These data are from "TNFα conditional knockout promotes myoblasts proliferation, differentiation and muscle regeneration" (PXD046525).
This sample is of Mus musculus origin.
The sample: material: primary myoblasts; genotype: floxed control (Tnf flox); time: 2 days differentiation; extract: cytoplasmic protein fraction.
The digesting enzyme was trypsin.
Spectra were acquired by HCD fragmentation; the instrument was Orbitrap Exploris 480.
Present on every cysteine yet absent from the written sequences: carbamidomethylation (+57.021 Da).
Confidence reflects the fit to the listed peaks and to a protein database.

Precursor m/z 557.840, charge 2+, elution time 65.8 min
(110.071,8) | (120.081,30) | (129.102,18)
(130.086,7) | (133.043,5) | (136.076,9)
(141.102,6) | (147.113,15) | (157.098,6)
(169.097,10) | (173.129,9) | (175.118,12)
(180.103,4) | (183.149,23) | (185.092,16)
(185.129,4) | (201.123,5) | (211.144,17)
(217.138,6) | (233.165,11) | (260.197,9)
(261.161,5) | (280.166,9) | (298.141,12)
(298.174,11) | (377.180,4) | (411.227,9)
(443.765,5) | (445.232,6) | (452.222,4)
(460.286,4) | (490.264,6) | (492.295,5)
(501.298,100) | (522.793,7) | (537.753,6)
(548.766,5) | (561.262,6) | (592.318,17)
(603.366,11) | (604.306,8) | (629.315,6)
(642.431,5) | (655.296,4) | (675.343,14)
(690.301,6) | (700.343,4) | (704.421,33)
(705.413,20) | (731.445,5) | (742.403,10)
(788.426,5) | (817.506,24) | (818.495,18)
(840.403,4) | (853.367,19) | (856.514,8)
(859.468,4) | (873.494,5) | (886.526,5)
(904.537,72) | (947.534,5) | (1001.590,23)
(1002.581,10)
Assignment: LPSITTEILK
Conf.: near certain, 99%
Modifications: none
Chemical formula: C51H91N11O16
Calculated monoisotopic mass: 1113.6645 Da
Bond coverage: 8 of 9
Protein match: Prohibitin 1 (Phb1, P67778)
Matched peaks: y1 at 147.113, y2 at 260.197, y5 at 603.366, y6 at 704.421, y7 at 817.506, y8 at 904.537, y9 at 1001.590, y9++ at 501.298, b2 at 211.144, b3 at 298.174, b7 at 742.403, y1-H2O at 129.102, y1-NH3 at 130.086, y8-H2O at 886.526, y8-H2O++ at 443.765, y9-H2O++ at 492.295, b3-H2O at 280.166, a2 at 183.149, internal PS-CO at 157.098, internal SI-CO at 173.129, internal PS at 185.092, internal SI at 201.123, internal ITTE at 445.232, internal PSITTE at 629.315